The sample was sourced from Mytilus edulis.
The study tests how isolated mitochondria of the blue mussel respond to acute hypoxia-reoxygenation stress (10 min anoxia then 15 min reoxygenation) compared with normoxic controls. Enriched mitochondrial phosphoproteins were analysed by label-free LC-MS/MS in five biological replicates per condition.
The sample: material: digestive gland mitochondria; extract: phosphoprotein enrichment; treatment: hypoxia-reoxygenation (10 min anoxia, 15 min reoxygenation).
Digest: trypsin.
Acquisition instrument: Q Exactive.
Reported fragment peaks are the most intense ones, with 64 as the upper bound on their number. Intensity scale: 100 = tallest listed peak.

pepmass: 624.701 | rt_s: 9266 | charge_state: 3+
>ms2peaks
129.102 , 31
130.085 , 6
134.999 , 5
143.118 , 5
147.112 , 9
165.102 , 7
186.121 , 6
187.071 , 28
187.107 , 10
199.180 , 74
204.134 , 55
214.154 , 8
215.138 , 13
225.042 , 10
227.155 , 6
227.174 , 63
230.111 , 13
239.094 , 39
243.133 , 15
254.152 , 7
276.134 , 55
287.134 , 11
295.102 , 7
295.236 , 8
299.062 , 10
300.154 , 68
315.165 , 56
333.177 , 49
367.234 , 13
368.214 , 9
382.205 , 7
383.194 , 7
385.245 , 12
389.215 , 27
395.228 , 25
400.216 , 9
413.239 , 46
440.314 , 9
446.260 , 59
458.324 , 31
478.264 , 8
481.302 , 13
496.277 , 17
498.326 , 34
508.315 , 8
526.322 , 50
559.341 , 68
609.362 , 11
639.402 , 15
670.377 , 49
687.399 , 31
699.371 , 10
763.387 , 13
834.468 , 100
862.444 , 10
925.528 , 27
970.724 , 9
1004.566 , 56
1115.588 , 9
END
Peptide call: LLEGLITQGLFQLLEGK [0.99]
Modified residues: none; Calculated monoisotopic mass: 1871.0768 Da; Explained intensity: 81%; Backbone bonds with an ion: 13 of 16; Source protein: ATPeV1E (MEDL_6893, A0A8S3Q8I9); Position in protein: 115-131; Order not shown by the fragments: E3-G4, T7-Q8
Matched peaks:
129.102 y1-H2O
130.085 y1-NH3
147.112 y1
186.121 y2-H2O
187.071 internal EG
187.107 y2-NH3
199.180 a2
204.134 y2
215.138 internal IT
227.174 b2
230.111 internal TQ
243.133 internal LE
276.134 internal FQ
287.134 internal TQG
300.154 internal LEG
315.165 y3-H2O
333.177 y3
385.245 a4
389.215 internal LFQ
395.228 b4-H2O
400.216 internal ITQG
413.239 b4
446.260 y4
498.326 a5
508.315 b5-H2O
526.322 b5
559.341 y5
639.402 b6
670.377 y6-NH3
687.399 y6
834.468 y7
925.528 b9
1004.566 y9
1115.588 y10-NH3